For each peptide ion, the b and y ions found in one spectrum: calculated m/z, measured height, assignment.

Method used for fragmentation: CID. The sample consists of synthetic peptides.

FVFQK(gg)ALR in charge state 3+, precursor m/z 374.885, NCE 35
175.119	600 <y1+>
247.144	2200 <b2+>
288.203	1300 <y2+>
301.193	2300 <y4++>
359.240	2000 <y3+>
365.222	1000 <y5++>
382.708	200 <b5++>
394.213	200 <b3+>
418.227	300 <b6++>
438.756	10000 <y6++>
488.290	1400 <y7++>
522.271	1000 <b4+>
601.378	400 <y4+>

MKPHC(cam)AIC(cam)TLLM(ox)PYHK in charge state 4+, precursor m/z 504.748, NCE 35
231.113	100 <y5+++>
242.446	100 <b6+++>
247.631	100 <b4++>
260.143	600 <b2+>
272.648	400 <y4++>
280.140	100 <b7+++>
284.172	200 <y2+>
327.646	100 <b5++>
333.484	100 <b8+++>
340.185	200 <y8+++>
346.165	400 <y5++>
357.195	200 <b3+>
363.165	400 <b6++>
367.166	400 <b9+++>
393.528	300 <y9+++>
402.707	1200 <y6++>
404.861	400 <b10+++>
419.707	10000 <b7++>
431.223	400 <y10+++>
442.556	800 <b11+++>
447.235	600 <y3+>
454.902	700 <y11+++>
459.249	500 <y7++>
491.568	1600 <b12+++>
494.254	400 <b4+>
499.722	500 <b8++>
523.918	100 <b13+++>
544.288	4399 <y4+>
550.246	2100 <b9++>
553.932	500 <y13+++>
578.273	300 <b14+++>
586.283	8799 <y14+++>
589.788	1200 <y9++>
606.788	5498 <b10++>
623.959	700 <b15+++>
628.981	1801 <y15+++>
646.331	800 <y10++>
654.285	300 <b5+>
663.330	4500 <b11++>
681.849	300 <y11++>
691.323	2200 <y5+>
725.322	100 <b6+>
736.848	800 <b12++>
761.864	600 <y12++>
804.407	1500 <y6+>
830.394	100 <y13++>
838.406	700 <b7+>
917.491	100 <y7+>

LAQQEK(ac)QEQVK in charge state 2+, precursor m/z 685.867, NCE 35
246.181	900 <y2+>
313.187	1000 <b3+>
374.240	1600 <y3+>
401.227	100 <y6++>
441.246	900 <b4+>
465.748	200 <y7++>
499.251	100 <b8++>
503.282	4700 <y4+>
529.777	500 <y8++>
563.280	100 <b9++>
570.288	2000 <b5+>
593.807	10000 <y9++>
612.815	900 <b10++>
629.325	2500 <y10++>
631.341	5098 <y5+>
740.394	2000 <b6+>
801.446	6499 <y6+>
868.452	2200 <b7+>
930.489	5498 <y7+>
997.495	1801 <b8+>
1058.548	5498 <y8+>
1125.553	1899 <b9+>
1186.606	600 <y9+>
1224.622	4099 <b10+>

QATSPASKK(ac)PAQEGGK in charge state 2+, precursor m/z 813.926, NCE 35
261.156	1100 <y3+>
388.183	300 <b4+>
390.198	800 <y4+>
471.256	200 <b9++>
518.257	600 <y5+>
536.293	1000 <y10++>
571.812	200 <y11++>
589.294	400 <y6+>
619.330	100 <b12++>
620.338	3701 <y12++>
643.305	200 <b7+>
663.854	1000 <y13++>
686.347	10000 <y7+>
712.362	200 <b14++>
714.378	2400 <y14++>
740.873	1500 <b15++>
749.897	800 <y15++>
771.400	800 <b8+>
856.452	3799 <y8+>
941.505	2300 <b9+>
984.547	2100 <y9+>
1038.558	100 <b10+>
1071.579	2100 <y10+>
1109.595	700 <b11+>
1142.616	500 <y11+>
1237.654	400 <b12+>
1239.669	3301 <y12+>
1326.701	600 <y13+>
1366.696	400 <b13+>
1427.749	300 <y14+>
1480.739	100 <b15+>

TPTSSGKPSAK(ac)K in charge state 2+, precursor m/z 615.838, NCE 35
199.108	800 <b2+>
300.155	600 <b3+>
317.218	1400 <y2+>
350.721	800 <y6++>
387.187	600 <b4+>
388.255	700 <y3+>
422.214	300 <b9++>
457.733	600 <b10++>
466.264	1100 <y9++>
474.219	700 <b5+>
475.287	500 <y4+>
516.788	6802 <y10++>
531.241	1200 <b6+>
565.314	6201 <y11++>
572.340	10000 <y5+>
659.336	4800 <b7+>
700.435	900 <y6+>
756.389	100 <b8+>
757.457	3799 <y7+>
843.421	500 <b9+>
844.489	4299 <y8+>
914.458	2100 <b10+>
931.521	3601 <y9+>
1032.568	2600 <y10+>

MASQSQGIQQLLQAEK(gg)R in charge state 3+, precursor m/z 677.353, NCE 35
203.085	400 <b2+>
290.117	500 <b3+>
309.172	200 <y4++>
373.201	400 <y5++>
417.257	1600 <y2+>
418.175	900 <b4+>
429.743	800 <y6++>
486.285	300 <y7++>
505.208	600 <b5+>
546.299	2500 <y3+>
550.315	500 <y8++>
614.344	1700 <y9++>
617.337	3401 <y4+>
633.266	2300 <b6+>
670.886	400 <y10++>
690.288	300 <b7+>
699.397	3401 <y11++>
745.395	3701 <y5+>
763.426	2500 <y12++>
803.372	700 <b8+>
806.942	3701 <y13++>
858.479	2100 <y6+>
870.971	600 <y14++>
914.487	10000 <y15++>
928.470	600 <b16++>
931.430	400 <b9+>
950.006	3301 <y16++>
971.563	200 <y7+>
1059.489	600 <b10+>
1099.622	100 <y8+>
1172.573	400 <b11+>
1227.680	200 <y9+>
1285.657	400 <b12+>

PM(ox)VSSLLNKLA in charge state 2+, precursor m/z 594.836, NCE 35
203.139	200 <y2+>
245.095	600 <b2+>
279.684	100 <y5++>
331.234	200 <y3+>
344.164	500 <b3+>
431.196	400 <b4+>
445.277	400 <y4+>
472.792	200 <y9++>
493.771	600 <b9++>
518.228	800 <b5+>
546.310	200 <y10++>
550.313	10000 <b10++>
558.361	600 <y5+>
631.312	400 <b6+>
671.445	300 <y6+>
744.396	900 <b7+>
758.477	300 <y7+>
845.509	700 <y8+>
858.439	900 <b8+>
944.578	900 <y9+>
986.534	1300 <b9+>

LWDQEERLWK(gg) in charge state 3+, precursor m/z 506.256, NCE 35
261.156	1899 <y1+>
300.171	2300 <b2+>
358.714	100 <y4++>
415.198	500 <b3+>
423.235	400 <y5++>
447.235	900 <y2+>
479.225	500 <b7++>
487.756	10000 <y6++>
535.767	500 <b8++>
543.256	700 <b4+>
551.786	1100 <y7++>
560.319	200 <y3+>
609.299	9800 <y8++>
628.807	1100 <b9++>
672.299	200 <b5+>
702.339	6802 <y9++>
716.420	200 <y4+>
845.463	100 <y5+>
957.442	900 <b7+>
974.505	100 <y6+>
1070.526	200 <b8+>

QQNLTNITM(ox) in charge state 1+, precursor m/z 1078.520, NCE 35
484.251	1111 <b4+>
494.228	2222 <y4+>
585.299	2222 <b5+>
595.276	2778 <y5+>
699.342	1666 <b6+>
708.360	2222 <y6+>
812.426	10000 <b7+>
822.403	3889 <y7+>
913.474	7778 <b8+>